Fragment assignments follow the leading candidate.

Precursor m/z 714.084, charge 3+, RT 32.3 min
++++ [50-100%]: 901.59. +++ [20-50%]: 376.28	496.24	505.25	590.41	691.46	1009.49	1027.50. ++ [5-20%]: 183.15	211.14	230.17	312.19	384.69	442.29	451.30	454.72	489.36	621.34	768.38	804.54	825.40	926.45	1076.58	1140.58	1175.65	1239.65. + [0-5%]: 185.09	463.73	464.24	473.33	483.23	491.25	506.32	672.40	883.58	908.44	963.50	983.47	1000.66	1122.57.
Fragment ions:
376.28: y_1 +K(tmt)
489.36: y_2 +L
590.41: y_3 +T
691.46: y_4 +T
804.54: y_5 +L
901.59: y_6 +P
451.30: y_6^2
1000.66: y_7 +V
506.32: b_2 +(tmt)-YL
621.34: b_3 +D
768.38: b_4 +M(ox)
825.40: b_5 +G
926.45: b_6 +T
1027.50: b_7 +T
1140.58: b_8 +L
1239.65: b_9 +V
883.58: y_6-H2O
442.29: y_6-H2O^2
908.44: b_6-H2O
963.50: b_7-CH4SO
1009.49: b_7-H2O
1076.58: b_8-CH4SO
1122.57: b_8-H2O
1175.65: b_9-CH4SO
183.15: int(PL-CO)
211.14: int(PL)
312.19: int(PLT)
230.17: intact tag
First choice: (tmt)-YLDM(ox)GTTLVPLTTLK(tmt) [0.99]
Modified residues: a TMT 6/10/11-plex tag on the N-terminus, oxidation on M4 and a TMT 6/10/11-plex tag on K15; Calculated mass: 2139.2267 Da; Matched intensity: 80%; Cleavages seen: 13 of 14; Order not fixed by the main ion series: Y1-L2

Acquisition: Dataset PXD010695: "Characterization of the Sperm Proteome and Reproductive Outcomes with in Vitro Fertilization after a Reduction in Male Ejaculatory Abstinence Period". The sample was obtained from Homo sapiens. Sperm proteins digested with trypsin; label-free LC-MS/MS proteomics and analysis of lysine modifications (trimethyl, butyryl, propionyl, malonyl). The enzyme used for digestion was trypsin. Spectra were acquired by HCD fragmentation; the instrument was Orbitrap Fusion.